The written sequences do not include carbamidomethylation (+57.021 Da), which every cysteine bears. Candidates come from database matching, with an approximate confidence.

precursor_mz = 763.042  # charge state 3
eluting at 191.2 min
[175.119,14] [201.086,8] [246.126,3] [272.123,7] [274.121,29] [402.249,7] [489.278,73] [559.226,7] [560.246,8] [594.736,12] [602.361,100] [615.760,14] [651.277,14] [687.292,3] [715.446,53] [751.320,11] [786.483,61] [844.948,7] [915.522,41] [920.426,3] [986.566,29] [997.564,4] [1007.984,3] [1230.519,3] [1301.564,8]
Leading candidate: ICINYHADDQAAEAILSQVR
P(correct): 0.99
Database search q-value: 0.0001
Protein: 2,3-dihydroxy-2,3-dihydro-p-cumate dehydrogenase (PP_3547, Q88H18)
Species: Pseudomonas putida
Observed mass: 2286.104 Da
Residues whose order the peaks leave open: I1-C2, I3-Q10, Q18-V19
Ions assigned: 175.119 (y1); 201.086 (int. AE); 246.126 (a2); 272.123 (int. AAE); 274.121 (b2); 402.249 (y3); 489.278 (y4); 602.361 (y5); 615.760 (b10++); 651.277 (b11++); 715.446 (y6); 751.320 (b13++); 786.483 (y7); 915.522 (y8); 986.566 (y9); 1230.519 (b10); 1301.564 (b11)

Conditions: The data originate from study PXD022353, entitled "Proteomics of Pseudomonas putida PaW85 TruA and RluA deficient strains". The biological material was derived from Pseudomonas putida KT2440. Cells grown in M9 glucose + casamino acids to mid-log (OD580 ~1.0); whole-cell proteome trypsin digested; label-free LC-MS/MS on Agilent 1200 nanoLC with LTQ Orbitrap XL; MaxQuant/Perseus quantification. The sample: strain: PaW85 (KT2440 isogenic); material: whole cells; genotype: truA deletion; medium: M9 glucose + casamino acids; time: mid-log phase. Proteins were digested with trypsin. Mass spectrometer: LTQ Orbitrap XL.